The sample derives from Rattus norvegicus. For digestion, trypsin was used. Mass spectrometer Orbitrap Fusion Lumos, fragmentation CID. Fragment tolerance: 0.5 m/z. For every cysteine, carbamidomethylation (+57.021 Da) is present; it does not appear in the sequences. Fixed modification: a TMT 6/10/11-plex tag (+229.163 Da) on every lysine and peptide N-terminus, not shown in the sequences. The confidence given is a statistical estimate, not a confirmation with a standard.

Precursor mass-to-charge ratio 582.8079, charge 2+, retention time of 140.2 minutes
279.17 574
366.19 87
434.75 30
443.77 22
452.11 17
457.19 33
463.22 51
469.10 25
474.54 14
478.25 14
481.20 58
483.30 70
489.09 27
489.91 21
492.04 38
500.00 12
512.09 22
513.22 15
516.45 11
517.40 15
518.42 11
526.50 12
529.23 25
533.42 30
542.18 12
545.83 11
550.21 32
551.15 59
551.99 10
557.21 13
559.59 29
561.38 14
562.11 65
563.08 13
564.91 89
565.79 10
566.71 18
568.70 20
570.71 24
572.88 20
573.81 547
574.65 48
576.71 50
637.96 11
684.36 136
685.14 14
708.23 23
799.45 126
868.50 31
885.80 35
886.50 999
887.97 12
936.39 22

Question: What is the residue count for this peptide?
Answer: 8 residues.

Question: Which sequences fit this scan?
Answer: NIQVDSPY
Estimated confidence: 0.95

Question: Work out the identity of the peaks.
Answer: 279.17 y2 | 366.19 y3 | 481.20 y4 | 708.23 y6 | 457.19 b2 | 684.36 b4 | 799.45 b5 | 886.50 b6 | 463.22 y4-H2O | 868.50 b6-H2O | 573.81 p-H2O^2

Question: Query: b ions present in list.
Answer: b2, b4, b5 and b6.

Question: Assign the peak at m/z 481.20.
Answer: It is y4 at m/z 481.20: the last 4 residues (DSPY), charge 1+.